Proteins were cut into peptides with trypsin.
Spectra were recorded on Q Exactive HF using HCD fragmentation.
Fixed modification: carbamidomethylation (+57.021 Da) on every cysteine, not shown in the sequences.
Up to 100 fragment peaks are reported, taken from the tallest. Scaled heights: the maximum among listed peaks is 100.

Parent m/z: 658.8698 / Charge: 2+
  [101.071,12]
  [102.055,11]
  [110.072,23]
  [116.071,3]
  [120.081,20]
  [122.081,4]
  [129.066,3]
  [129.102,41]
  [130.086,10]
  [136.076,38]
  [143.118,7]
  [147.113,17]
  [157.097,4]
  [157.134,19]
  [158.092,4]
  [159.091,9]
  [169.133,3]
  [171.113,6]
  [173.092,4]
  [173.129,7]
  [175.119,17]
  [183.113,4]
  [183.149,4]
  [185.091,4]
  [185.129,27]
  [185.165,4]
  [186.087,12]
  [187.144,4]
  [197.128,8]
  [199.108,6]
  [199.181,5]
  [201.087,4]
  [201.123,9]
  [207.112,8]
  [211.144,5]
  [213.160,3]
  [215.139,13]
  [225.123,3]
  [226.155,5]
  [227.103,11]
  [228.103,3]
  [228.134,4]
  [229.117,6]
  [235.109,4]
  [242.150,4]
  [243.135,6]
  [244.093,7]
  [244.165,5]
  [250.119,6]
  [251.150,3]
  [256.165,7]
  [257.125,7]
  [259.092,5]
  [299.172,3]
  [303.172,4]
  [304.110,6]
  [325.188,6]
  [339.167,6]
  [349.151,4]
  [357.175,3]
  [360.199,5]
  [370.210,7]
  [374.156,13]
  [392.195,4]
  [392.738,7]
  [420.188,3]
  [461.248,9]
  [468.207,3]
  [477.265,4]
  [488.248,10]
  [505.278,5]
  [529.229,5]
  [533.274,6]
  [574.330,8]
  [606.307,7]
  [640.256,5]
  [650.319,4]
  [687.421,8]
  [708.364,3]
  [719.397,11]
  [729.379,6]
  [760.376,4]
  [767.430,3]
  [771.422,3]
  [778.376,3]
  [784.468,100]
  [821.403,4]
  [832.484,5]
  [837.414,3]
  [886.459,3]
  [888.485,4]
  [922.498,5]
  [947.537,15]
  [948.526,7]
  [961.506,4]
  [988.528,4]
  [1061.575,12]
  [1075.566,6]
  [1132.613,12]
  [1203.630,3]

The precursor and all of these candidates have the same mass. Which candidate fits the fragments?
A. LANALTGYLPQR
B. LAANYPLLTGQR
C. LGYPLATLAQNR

Best fit: B
For the b and y ions, the match counts are 8 for A, 14 for B and 4 for C.

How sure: confident, 99%
Matched peaks: y7 at 784.468, immonium Y at 136.076, b2 at 185.129, a2 at 157.134, y1 at 175.119, y8 at 947.537, y9 at 1061.575, immonium Q at 101.071, y10 at 1132.613, int(NYPL) at 488.248, y4 at 461.248, y5 at 574.330, y6 at 687.421, int(AAN) at 257.125, y7++ at 392.738, b4 at 370.210, b3 at 256.165, b5 at 533.274, y3 at 360.199, a5 at 505.278, int(ANY) at 349.151, y1-NH3 at 158.092, int(AANY) at 420.188